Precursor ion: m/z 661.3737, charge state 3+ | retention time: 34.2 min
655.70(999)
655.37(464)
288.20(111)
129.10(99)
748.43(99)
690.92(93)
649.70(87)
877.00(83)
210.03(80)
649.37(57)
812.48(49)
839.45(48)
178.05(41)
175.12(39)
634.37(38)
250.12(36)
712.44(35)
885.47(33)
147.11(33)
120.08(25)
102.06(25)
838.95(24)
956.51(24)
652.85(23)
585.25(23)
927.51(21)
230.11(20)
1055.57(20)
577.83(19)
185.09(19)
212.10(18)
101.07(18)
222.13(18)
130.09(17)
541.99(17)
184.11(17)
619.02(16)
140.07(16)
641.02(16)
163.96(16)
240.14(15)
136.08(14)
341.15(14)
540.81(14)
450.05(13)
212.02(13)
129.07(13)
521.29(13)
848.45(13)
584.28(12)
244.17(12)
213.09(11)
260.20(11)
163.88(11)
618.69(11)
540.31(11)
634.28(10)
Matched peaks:
* 101.07 = a1
* 102.06 = immonium E
* 175.12 = y1
* 212.10 = b2-18
* 213.09 = b2-17
* 230.11 = b2
* 288.20 = y2
* 341.15 = b3-18
* 521.29 = y8^2+
* 540.31 = b9-18^2+
* 540.81 = b9-17^2+
* 541.99 = y13^3+
* 577.83 = y9^2+
* 584.28 = b5-18
* 585.25 = b5-17
* 618.69 = y15^3+
* 619.02 = y15^3+ M+1
* 634.37 = y10^2+
* 655.37 = precursor-18^3+
* 655.70 = precursor-17^3+
* 690.92 = y11^2+
* 748.43 = y12^2+
* 812.48 = y13^2+
* 838.95 = b14-18^2+
* 839.45 = b14-17^2+
* 877.00 = y14^2+
* 885.47 = y7
* 927.51 = y15^2+
Best hit: QTEKDILLRPELEELR, probability 0.99
Mods: none
Molecular formula: C86H148N24O29
Precursor error: +7.5 ppm
Matched intensity: 74%
From protein: NADH-cytochrome b5 reductase 3 (CYB5R3, P00387)
Residues: 211-226
Measured neutral mass: 1981.099 Da
Order taken from the database: P10-E14

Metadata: Sample source (organism): Homo sapiens. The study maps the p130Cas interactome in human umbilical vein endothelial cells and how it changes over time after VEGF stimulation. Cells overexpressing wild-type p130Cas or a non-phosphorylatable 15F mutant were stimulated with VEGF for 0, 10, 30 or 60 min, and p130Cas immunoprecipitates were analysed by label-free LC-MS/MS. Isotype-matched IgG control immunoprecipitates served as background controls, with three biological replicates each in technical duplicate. Conditions of this sample: strain: HUVEC; material: endothelial cell lysate immunoprecipitate; treatment: VEGF; time: 10 min; extract: control IP (mouse IgG); method: nanoLC-MS/MS Q Exactive, label-free DDA. Precursor fragmentation: HCD.